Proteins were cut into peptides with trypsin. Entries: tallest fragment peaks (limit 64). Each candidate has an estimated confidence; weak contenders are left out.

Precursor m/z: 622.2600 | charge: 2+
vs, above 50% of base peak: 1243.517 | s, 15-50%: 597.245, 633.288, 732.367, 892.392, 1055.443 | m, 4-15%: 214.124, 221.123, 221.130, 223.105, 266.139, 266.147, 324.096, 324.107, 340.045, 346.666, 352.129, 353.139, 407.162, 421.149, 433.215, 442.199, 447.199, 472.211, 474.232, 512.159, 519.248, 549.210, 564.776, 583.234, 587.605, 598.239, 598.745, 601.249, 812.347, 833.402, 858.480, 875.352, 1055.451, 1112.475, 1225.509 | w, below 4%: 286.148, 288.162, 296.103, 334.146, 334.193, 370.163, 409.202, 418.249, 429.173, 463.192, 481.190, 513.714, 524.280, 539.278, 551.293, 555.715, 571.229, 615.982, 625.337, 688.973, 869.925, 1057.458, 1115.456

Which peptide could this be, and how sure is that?
MGYC(+57.02)VNGEWK, high

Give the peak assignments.
1243.52: prec; 633.29: y5; 732.37: y6; 892.39: y7; 512.16: b4; 1112.48: y9; 519.25: y4; 1055.45: y8; 352.13: b3